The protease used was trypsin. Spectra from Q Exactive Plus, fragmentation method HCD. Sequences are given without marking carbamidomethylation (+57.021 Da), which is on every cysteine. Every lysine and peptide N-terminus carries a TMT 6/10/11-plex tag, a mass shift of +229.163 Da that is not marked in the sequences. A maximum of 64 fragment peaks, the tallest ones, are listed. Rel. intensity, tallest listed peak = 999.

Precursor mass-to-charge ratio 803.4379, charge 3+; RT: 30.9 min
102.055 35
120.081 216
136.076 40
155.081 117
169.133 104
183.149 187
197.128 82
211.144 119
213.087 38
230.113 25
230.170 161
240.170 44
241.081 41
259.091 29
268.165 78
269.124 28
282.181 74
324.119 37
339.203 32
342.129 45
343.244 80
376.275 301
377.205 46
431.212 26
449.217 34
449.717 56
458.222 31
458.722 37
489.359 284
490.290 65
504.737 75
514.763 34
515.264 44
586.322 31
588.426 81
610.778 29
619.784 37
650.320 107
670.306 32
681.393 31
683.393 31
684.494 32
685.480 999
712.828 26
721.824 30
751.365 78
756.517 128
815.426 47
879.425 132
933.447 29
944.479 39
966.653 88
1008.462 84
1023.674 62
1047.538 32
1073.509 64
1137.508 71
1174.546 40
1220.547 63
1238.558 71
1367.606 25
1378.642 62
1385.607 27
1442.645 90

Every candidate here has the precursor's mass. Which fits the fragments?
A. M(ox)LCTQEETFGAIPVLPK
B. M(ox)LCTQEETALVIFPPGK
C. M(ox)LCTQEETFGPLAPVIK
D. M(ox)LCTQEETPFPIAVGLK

C fits best. Matched b and y ion counts: 15 for A, 9 for B, 17 for C and 10 for D.

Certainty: near certain, 99%
Peak identities:
- 376.275: y1
- 489.359: y2
- 588.426: y3
- 685.480: y4
- 343.244: y4++
- 756.517: y5
- 966.653: y7
- 1023.674: y8
- 377.205: b1
- 490.290: b2
- 650.320: b3
- 751.365: b4
- 879.425: b5
- 1008.462: b6
- 1137.508: b7
- 1238.558: b8
- 1442.645: b10
- 586.322: b3-CH4SO
- 815.426: b5-CH4SO
- 1073.509: b7-CH4SO
- 1220.547: b8-H2O
- 1367.606: b9-H2O
- 1378.642: b10-CH4SO
- 155.081: internal-GP
- 169.133: internal-PV-CO
- 183.149: internal-PL-CO
- 197.128: internal-PV
- 211.144: internal-PL
- 230.113: internal-TQ
- 241.081: internal-EE-H2O
- 259.091: internal-EE
- 268.165: internal-GPL
- 282.181: internal-PLA
- 339.203: internal-GPLA
- 102.055: imm(E)
- 120.081: imm(F)
- 230.170: whole tag